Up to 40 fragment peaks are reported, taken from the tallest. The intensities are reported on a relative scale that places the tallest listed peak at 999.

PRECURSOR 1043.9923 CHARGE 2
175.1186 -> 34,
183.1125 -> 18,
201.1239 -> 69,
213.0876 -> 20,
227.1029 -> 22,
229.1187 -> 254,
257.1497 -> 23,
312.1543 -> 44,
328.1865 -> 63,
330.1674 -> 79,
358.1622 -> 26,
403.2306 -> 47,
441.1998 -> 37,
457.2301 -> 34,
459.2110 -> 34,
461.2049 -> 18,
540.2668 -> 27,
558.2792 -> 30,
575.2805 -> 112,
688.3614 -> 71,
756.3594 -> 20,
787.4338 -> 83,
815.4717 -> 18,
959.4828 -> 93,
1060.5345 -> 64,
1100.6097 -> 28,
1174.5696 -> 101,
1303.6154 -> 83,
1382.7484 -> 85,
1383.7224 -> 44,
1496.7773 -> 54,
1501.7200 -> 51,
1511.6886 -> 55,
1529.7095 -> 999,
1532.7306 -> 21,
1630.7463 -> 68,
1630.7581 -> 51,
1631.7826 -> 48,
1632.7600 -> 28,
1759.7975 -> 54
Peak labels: 175.1186 = y1; 201.1239 = a2; 227.1029 = internal PE; 229.1187 = b2; 312.1543 = internal VET-H2O; 328.1865 = b3; 330.1674 = internal VET; 358.1622 = internal EVE; 403.2306 = y3; 457.2301 = b4; 459.2110 = internal EVET; 540.2668 = b5-H2O; 558.2792 = b5; 575.2805 = y5; 688.3614 = y6; 756.3594 = y14-H2O 2+; 787.4338 = y7; 959.4828 = y9; 1060.5345 = y10; 1174.5696 = y11; 1303.6154 = y12; 1511.6886 = y14-H2O; 1529.7095 = y14; 1630.7581 = y15; 1759.7975 = y16
Sequences that fit:
1. VEVETPEENTGDVIGDLS(+27.99)R (high)
Elemental formula: C86H139N23O37
Theoretical neutral mass: 2085.9702 Da
Explained intensity: 82%
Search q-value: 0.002

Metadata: This one is from Enterobacter cloacae. Sample details: strain: ATCC 23355; material: cell lysate; extract: streptavidin enrichment of click-labelled proteins. Proteins were proteolysed with trypsin. Acquisition instrument: Q Exactive Plus. Fragments with a clear isotope pattern were recalculated as singly charged ions.